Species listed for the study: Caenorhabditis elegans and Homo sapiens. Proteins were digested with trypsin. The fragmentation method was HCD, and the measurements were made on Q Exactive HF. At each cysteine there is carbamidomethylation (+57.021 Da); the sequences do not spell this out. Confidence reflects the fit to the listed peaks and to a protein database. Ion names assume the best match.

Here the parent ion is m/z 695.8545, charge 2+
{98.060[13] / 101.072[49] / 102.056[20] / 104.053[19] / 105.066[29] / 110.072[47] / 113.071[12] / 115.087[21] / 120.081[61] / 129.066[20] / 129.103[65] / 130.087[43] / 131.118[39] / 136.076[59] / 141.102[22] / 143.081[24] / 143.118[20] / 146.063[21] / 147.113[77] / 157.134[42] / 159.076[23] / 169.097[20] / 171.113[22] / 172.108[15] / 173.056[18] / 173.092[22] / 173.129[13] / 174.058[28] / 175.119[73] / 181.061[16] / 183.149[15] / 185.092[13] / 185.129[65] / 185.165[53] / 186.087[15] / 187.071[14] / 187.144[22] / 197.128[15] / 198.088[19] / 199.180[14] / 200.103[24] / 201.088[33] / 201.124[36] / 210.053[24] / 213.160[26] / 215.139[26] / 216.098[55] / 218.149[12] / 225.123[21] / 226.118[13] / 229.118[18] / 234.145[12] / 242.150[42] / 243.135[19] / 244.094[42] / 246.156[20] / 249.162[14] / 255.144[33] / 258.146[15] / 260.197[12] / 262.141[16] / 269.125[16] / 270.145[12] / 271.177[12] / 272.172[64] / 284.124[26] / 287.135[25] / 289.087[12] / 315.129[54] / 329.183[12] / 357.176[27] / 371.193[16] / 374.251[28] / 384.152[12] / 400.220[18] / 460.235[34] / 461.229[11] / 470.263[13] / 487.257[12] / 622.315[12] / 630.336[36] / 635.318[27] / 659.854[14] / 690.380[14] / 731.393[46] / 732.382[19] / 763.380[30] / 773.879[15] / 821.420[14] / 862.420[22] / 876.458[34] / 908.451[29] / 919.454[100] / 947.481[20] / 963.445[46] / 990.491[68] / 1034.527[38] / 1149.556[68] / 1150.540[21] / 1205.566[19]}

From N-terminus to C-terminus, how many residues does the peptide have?
Peptide length = 12 residues.

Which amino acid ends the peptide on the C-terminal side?
Arginine, R.

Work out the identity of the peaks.
175.119	y1
272.172	y2
635.318	y5
763.380	y6
876.458	y7
1034.527	y9
1149.556	y10
242.150	b2
357.176	b3
255.144	y2-17
225.123	b2-17
329.183	a3
101.072	immonium Q
102.056	immonium E
120.081	immonium F

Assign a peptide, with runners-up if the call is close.
IQDSALQSEFPR (prob. 0.99)

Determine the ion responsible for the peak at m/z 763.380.
What appears at m/z 763.380 is y6, namely the last 6 residues (QSEFPR), charge 1+.

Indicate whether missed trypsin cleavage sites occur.
Missed cleavages: none.

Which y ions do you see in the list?
y1, y2, y5, y6, y7, y9 and y10.

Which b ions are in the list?
b2 and b3.